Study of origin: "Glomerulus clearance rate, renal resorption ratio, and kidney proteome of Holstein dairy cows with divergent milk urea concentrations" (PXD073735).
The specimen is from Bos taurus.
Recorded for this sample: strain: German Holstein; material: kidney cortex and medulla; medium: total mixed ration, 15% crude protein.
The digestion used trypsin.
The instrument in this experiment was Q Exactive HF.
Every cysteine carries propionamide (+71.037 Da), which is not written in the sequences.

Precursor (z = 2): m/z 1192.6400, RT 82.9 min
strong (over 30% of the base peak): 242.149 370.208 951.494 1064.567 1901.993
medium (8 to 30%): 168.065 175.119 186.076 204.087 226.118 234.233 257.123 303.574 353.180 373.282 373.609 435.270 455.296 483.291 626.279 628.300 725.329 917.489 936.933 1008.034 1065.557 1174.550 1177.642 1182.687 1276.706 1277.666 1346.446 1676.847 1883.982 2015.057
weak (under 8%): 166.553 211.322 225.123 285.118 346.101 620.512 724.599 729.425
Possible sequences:
  LQQLPQGDLDVLFSNIDDIIK - high
Elemental formula: C107H174N26O35 | Calculated mass: 2383.2635 Da | Explained intensity: 70% | Backbone bonds with an ion: 9 of 20 | Source protein: Rho guanine nucleotide exchange factor 37 (ARHGEF37, F1MJ96) | Location: 60-80 | Species: Bos taurus | Precursor neutral mass: 2383.265 Da | Stretches of unproven order: L1-Q2, P5-Q6, G7-D10, S14-D18, I19-K21
Peaks accounted for: 225.123 = b2-NH3+ | 226.118 = PQ internal | 242.149 = b2+ | 257.123 = QQ internal | 353.180 = b3-NH3+ | 370.208 = b3+ | 373.282 = y3+ | 455.296 = a4+ | 483.291 = b4+ | 626.279 = PQGDLD internal | 917.489 = y8+ | 951.494 = y17++ | 1008.034 = y18++ | 1064.567 = y9+ | 1177.642 = y10+ | 1276.706 = y11+ | 1676.847 = y15+ | 1883.982 = y17-H2O+ | 1901.993 = y17+ | 2015.057 = y18+